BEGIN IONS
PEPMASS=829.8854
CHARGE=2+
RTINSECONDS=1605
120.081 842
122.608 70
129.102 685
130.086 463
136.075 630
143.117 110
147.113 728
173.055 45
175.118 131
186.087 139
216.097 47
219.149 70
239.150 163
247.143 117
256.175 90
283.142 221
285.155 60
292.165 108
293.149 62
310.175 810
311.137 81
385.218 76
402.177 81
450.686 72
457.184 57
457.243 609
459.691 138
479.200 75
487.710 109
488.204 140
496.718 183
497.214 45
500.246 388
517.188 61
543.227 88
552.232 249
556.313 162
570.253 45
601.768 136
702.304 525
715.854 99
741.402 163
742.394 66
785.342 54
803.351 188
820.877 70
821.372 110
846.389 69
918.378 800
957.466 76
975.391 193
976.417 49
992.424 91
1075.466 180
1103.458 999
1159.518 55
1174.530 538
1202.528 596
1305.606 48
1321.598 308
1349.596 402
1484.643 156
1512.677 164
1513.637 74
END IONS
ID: VREDSDTDGQVFYK 0.99
Modifications: none
Mass error: -1.3 ppm
Explained intensity: 88%
Protein match: Tail-specific protease (prc, P23865)
Organism: Escherichia coli
Order taken from the database: V1-R2, S5-D6
Peak annotations: 147.113 = y1 | 310.175 = y2 | 457.243 = y3 | 556.313 = y4 | 957.466 = y8 | 1159.518 = y10 | 256.175 = b2 | 385.218 = b3 | 500.246 = b4 | 702.304 = b6 | 803.351 = b7 | 402.177 = b7^2+ | 918.378 = b8 | 459.691 = b8^2+ | 975.391 = b9 | 488.204 = b9^2+ | 1103.458 = b10 | 552.232 = b10^2+ | 1202.528 = b11 | 601.768 = b11^2+ | 1349.596 = b12 | 129.102 = y1-H2O | 130.086 = y1-NH3 | 292.165 = y2-H2O | 293.149 = y2-NH3 | 239.150 = b2-NH3 | 570.253 = b5-NH3 | 785.342 = b7-H2O | 450.686 = b8-H2O^2+ | 479.200 = b9-H2O^2+ | 543.227 = b10-H2O^2+ | 1075.466 = a10 | 1174.530 = a11 | 1321.598 = a12 | 820.877 = precursor-H2O^2+ | 821.372 = precursor-NH3^2+ | 173.055 = int DG | 186.087 = int GQ | 219.149 = int VF-CO | 247.143 = int VF | 283.142 = int FY-CO | 285.155 = int GQV | 311.137 = int FY | 120.081 = imm(F) | 136.075 = imm(Y)

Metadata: The sample comes from Escherichia coli. The protein sample was treated with trypsin for digestion. Spectra were recorded on Q Exactive using HCD fragmentation.